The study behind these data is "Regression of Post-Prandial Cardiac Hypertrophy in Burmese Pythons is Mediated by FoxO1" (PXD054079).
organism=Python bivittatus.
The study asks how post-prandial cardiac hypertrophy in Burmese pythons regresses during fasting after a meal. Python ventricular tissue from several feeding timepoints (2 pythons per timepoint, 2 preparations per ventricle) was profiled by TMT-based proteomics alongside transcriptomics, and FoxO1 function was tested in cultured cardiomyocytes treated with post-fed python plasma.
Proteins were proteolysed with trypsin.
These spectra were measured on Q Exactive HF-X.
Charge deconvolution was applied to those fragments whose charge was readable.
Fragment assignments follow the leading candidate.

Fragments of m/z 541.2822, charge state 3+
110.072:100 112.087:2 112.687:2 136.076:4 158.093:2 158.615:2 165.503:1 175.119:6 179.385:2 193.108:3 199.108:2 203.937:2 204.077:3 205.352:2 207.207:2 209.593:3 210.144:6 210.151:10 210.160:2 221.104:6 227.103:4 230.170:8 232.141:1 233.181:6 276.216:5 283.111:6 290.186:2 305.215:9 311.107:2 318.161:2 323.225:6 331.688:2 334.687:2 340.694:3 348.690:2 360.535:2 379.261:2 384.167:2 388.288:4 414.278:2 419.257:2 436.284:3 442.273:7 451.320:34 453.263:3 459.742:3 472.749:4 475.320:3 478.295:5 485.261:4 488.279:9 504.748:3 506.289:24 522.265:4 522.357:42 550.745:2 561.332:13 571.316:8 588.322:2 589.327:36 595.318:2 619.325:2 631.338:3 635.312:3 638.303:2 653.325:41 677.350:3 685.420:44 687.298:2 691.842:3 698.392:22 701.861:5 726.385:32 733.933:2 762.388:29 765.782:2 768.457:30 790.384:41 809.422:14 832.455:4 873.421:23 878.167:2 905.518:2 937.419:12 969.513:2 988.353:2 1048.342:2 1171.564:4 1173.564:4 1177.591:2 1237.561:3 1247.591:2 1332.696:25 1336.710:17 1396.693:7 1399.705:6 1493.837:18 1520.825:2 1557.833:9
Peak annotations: y1+ = 451.320, y2+ = 522.357, y3+ = 685.420, y4+ = 832.455, y5+ = 969.513, y5++ = 485.261, b2+ = 419.257, b3+ = 506.289, b4+ = 653.325, b5+ = 790.384, b6+ = 937.419, b7++ = 550.745, y4-CH4SO+ = 768.457, y5-CH4SO+ = 905.518, y5-CH4SO++ = 453.263, b3-H2O+ = 488.279, b4-CH4SO+ = 589.327, b4-H2O+ = 635.312, b5-CH4SO+ = 726.385, b6-CH4SO+ = 873.421, a3+ = 478.295, a5+ = 762.388, int(M(+15.99)Y-CO) = 283.111, int(M(+15.99)Y) = 311.107, H immonium = 110.072, Y immonium = 136.076, intact tag = 305.215
Proposed sequence: (+304.21)-GGSM(+15.99)HM(+15.99)YAK(+304.21)
Assignment confidence: very strong
Chemical formula: C57[13C]14H114N14[15N]4O20S2
Calculated mass: 1620.8249 Da
Cleavages seen: 7 of 8
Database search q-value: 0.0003
Species: Python bivittatus
Observed mass: 1620.825 Da